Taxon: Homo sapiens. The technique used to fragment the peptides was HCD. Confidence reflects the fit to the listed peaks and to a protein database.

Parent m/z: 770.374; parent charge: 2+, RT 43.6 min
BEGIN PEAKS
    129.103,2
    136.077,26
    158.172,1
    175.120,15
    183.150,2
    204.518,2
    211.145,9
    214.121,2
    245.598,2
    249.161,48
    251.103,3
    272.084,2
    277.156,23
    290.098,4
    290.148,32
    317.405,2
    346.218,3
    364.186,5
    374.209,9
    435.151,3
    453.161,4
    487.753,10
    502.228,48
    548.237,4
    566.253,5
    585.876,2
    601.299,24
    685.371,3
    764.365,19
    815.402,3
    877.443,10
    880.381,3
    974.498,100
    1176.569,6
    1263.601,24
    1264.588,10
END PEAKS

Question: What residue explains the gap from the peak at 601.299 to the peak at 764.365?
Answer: They sit 163.066 apart, and that matches tyrosine (Y) (residue mass 163.063).

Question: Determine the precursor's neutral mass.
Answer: With 1.00728 as the proton mass, (m/z − 1.00728) × 2 = 1538.733 Da.

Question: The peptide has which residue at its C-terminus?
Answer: Arginine, i.e. R.

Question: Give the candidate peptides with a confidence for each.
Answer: LYSSDPLYVPDDR - 0.99

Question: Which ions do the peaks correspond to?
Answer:
175.120 → y1
290.148 → y2
502.228 → y4
601.299 → y5
764.365 → y6
877.443 → y7
974.498 → y8
487.753 → y8²⁺
1176.569 → y10
1263.601 → y11
277.156 → b2
364.186 → b3
566.253 → b5
548.237 → b5-H2O
249.161 → a2
183.150 → internal PL-CO
211.145 → internal PL
251.103 → internal YS
290.098 → internal SSD
374.209 → internal PLY
453.161 → internal YSSD
136.077 → Imm-Y